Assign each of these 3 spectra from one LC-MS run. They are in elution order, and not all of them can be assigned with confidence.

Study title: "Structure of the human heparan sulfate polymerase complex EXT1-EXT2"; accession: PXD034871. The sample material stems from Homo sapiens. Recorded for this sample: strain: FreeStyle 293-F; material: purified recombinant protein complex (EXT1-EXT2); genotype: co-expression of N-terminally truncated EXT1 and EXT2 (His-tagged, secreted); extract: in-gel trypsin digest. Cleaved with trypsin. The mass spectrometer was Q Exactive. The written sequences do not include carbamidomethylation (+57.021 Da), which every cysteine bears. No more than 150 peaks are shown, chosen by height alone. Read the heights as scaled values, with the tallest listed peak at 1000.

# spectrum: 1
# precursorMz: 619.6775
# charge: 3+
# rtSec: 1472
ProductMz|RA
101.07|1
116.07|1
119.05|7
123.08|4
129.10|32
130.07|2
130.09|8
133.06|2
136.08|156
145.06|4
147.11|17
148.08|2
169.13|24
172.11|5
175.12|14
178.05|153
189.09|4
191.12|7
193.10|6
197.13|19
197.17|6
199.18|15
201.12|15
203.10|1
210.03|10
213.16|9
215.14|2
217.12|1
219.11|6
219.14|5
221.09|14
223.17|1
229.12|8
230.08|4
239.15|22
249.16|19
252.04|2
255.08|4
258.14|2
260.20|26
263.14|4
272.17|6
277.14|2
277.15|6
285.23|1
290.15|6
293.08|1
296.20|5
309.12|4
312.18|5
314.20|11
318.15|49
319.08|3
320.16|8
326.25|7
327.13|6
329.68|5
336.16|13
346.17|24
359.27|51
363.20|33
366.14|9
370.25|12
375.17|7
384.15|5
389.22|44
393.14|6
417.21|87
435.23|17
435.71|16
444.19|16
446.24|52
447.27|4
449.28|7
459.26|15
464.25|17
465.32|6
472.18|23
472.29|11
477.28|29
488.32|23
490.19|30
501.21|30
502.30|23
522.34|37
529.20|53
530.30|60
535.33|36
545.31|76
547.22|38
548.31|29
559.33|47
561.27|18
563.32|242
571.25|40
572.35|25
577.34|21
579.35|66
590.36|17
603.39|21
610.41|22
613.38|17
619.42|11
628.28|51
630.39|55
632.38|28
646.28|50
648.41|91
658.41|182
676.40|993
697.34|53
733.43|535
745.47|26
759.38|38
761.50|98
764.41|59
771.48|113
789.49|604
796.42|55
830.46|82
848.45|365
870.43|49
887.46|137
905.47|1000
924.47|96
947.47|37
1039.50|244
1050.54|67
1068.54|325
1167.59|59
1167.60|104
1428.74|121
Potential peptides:
1. KAYTVLLYGN(+0.98)GPGYVLK, very high, 99%
Modifications: deamidation on N10
Measured neutral mass: 1856.011 Da
Residues whose order the peaks leave open: K1-Y3, G11-P12
Matched peaks: 905.47: y9, 676.40: b6, 789.49: b7, 733.43: y7, 848.45: y8, 1068.54: y10, 563.32: b5, 136.08: Imm-Y, 771.48: b7-H2O, 761.50: a7, 648.41: a6, 417.21: internal PGYV, 545.31: b5-H2O, 579.35: y5, 446.24: b4-H2O, 359.27: y3, 318.15: internal PGY, 522.34: y4, 535.33: a5, 363.20: b3, 129.10: y1-H2O, 260.20: y2, 346.17: b3-NH3, 249.16: internal LY-CO, 464.25: b4, 147.11: y1, 201.12: internal TV, 221.09: internal YG, 336.16: internal AYT, 213.16: internal VL, 320.16: internal GYV, 130.09: y1-NH3, 375.17: internal GPGY, 326.25: internal VLL, 193.10: internal YG-CO, 393.14: internal YGN(+0.98)G, 327.13: internal GN(+0.98)GP, 277.15: internal LY, 230.08: internal GN(+0.98)G, 263.14: internal YV

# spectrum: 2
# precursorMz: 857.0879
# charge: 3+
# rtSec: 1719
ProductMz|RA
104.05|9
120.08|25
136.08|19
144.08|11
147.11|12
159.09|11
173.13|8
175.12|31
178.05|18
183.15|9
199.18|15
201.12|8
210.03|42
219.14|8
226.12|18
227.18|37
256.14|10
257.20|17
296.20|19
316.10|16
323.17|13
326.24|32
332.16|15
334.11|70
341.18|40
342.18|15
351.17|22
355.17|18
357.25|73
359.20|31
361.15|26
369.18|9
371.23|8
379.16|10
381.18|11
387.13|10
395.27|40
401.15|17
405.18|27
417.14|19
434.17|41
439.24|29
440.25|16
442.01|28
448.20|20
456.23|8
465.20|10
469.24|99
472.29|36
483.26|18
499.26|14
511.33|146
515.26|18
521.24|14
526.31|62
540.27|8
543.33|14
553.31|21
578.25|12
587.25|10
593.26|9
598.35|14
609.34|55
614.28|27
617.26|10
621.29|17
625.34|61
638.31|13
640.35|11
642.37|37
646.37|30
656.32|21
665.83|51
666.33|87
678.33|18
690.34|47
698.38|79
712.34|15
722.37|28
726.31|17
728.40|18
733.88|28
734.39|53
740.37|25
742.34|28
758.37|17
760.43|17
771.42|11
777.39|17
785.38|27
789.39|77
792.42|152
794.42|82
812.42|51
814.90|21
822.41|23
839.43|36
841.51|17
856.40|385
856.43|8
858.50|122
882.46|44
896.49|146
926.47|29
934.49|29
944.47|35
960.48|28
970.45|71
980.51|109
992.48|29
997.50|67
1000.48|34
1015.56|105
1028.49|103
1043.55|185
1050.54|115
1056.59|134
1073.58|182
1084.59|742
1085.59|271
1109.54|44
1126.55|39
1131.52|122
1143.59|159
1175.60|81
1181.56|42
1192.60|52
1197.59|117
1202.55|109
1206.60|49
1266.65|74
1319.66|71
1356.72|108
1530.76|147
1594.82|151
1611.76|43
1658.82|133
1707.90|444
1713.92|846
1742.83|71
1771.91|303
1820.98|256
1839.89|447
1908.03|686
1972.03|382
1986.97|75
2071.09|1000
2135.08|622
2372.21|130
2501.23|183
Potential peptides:
1. MSDVYSILQSIPQRQIEEM(+15.99)QR isolated at M+2, very low, 30%
2. anything else, moderate, 70%
Measured neutral mass: 2568.242 Da (M+2 peak)
Matched peaks: 2071.09: y17-CH4SO, 1908.03: y16-CH4SO, 2135.08: y17, 1707.90: y14-CH4SO, 1972.03: y16, 1771.91: y14, 1594.82: y13-CH4SO, 1530.76: y12, 1658.82: y13, 2372.21: y20-CH4SO, 666.33: y10^2+i, 1266.65: y10-CH4SO, 334.11: b3, 665.83: y10^2, 175.12: y1, 934.49: y15-NH3^2, 722.37: y11^2, 136.08: Imm-Y, 316.10: b3-H2O, 104.05: Imm-M

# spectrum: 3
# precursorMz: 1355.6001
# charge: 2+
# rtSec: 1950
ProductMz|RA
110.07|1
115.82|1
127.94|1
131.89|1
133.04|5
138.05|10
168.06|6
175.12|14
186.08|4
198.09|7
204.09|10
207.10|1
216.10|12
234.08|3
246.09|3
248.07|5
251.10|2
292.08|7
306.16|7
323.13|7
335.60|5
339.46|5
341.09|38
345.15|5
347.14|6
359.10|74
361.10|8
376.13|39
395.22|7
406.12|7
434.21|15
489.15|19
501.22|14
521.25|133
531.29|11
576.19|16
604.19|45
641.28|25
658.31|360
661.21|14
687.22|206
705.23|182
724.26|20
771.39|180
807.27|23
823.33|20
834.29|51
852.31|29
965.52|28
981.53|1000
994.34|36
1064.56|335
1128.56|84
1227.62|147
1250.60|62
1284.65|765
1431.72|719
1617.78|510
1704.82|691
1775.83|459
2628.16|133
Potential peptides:
1. QSCMNTFASWFGYM(+15.99)PLIHSQMR isolated at M+2, high, 90%
Modifications: oxidation on M14
Organism: Homo sapiens
Measured neutral mass: 2709.186 Da (M+2 peak)
Residues whose order the peaks leave open: Q1-S2, M4-Y13, P15-L16
Matched peaks: 981.53: y8, 1284.65: y11-CH4SO, 1431.72: y12-CH4SO, 1704.82: y14-CH4SO, 658.31: y5, 1064.56: y9-CH4SO, 705.23: b6-NH3, 771.39: y6, 521.25: y4, 1128.56: y9, 359.10: b3-NH3, 604.19: b5-NH3, 376.13: b3, 852.31: b7-NH3, 641.28: y5-NH3, 489.15: b4-H2O, 434.21: y3, 175.12: y1, 216.10: b2, 306.16: y2, 406.12: internal CMN, 198.09: b2-H2O, 347.14: internal MNT, 133.04: Imm-C(cam), 345.15: internal ASW, 110.07: Imm-H